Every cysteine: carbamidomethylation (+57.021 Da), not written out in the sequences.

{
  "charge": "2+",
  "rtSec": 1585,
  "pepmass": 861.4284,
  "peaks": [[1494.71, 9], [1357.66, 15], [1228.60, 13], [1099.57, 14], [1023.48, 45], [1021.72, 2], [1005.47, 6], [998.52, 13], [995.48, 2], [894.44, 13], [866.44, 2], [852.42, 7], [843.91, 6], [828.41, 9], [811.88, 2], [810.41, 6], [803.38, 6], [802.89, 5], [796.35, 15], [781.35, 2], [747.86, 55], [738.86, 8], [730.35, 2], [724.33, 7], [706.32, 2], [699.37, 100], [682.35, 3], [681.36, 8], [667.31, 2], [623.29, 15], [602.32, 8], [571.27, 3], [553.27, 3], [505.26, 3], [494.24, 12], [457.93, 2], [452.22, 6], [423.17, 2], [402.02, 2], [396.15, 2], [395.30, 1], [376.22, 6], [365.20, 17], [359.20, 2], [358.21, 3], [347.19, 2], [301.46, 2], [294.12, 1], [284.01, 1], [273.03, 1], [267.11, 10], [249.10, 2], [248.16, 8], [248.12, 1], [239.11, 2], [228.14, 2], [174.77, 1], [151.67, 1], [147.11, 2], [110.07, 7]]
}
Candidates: {"VQHEETGLEPPEQTK": 0.99}
Modifications: none
Elemental formula: C73H116N20O28
Monoisotopic mass: 1720.8268 Da
Share of listed intensity explained: 90%
Backbone bonds with an ion: 13 of 14
Source protein: Sterile alpha motif domain-containing protein 15 (SAMD15, Q9P1V8)
Species: Homo sapiens
Neutral mass: 1720.842 Da
Order not shown by the fragments: V1-Q2
Peaks accounted for: 110.07 -> imm(H) | 147.11 -> y1 | 228.14 -> b2 | 239.11 -> internal HE-CO | 248.16 -> y2 | 249.10 -> internal HE-H2O | 267.11 -> internal HE | 347.19 -> b3-H2O | 358.21 -> y3-H2O | 359.20 -> y3-NH3 | 365.20 -> b3 | 376.22 -> y3 | 396.15 -> internal HEE | 452.22 -> internal PPEQ | 494.24 -> b4 | 505.26 -> y4 | 553.27 -> internal PPEQT | 602.32 -> y5 | 623.29 -> b5 | 681.36 -> y6-H2O | 699.37 -> y6 | 706.32 -> b6-H2O | 724.33 -> b6 | 738.86 -> y13-H2O^2 | 747.86 -> y13^2 | 781.35 -> b7 | 802.89 -> y14-H2O^2 | 803.38 -> y14-NH3^2 | 810.41 -> y7-H2O | 828.41 -> y7 | 852.42 -> p-H2O^2 | 866.44 -> a8 | 894.44 -> b8 | 995.48 -> a9 | 998.52 -> y9 | 1005.47 -> b9-H2O | 1023.48 -> b9 | 1099.57 -> y10 | 1228.60 -> y11 | 1357.66 -> y12 | 1494.71 -> y13

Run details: The specimen is from Homo sapiens. Proteins were cut into peptides with trypsin. The technique used to fragment the peptides was HCD.